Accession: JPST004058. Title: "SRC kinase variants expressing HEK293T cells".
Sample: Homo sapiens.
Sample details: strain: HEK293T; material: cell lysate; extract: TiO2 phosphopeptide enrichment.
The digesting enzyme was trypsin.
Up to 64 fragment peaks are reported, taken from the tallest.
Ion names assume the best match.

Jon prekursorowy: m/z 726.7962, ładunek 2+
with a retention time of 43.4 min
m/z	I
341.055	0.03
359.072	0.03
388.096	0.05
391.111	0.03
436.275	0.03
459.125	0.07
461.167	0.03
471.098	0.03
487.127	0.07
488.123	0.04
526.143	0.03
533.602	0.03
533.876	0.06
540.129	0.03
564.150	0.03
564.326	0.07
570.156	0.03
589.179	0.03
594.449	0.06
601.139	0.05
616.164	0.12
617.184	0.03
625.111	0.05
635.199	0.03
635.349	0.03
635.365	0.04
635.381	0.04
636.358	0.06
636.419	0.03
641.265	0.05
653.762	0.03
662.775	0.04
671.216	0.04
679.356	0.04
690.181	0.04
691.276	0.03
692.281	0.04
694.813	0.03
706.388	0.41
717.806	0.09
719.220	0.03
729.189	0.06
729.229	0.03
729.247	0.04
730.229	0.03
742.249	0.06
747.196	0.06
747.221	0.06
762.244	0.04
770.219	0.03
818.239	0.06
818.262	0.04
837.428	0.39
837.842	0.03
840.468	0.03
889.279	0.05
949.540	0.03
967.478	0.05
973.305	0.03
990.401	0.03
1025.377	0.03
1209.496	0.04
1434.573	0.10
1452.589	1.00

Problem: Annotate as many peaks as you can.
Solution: a4 = 459.125 | b4 = 487.127 | b5 = 616.164 | y5 = 635.349 | y10-18^2+ = 653.762 | y11^2+ = 691.276 | y6 = 706.388 | b6-18 = 729.189 | b6 = 747.196 | b7 = 818.239 | y7 = 837.428 | b8 = 889.279 | y9 = 1209.496 | precursor = 1452.589

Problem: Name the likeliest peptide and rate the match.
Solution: AGDY[Phospho]EMAAELFR - very high, 99%

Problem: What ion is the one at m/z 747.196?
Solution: That's b6 at m/z 747.196, in other words the first 6 residues (AGDYEM), charge 1+.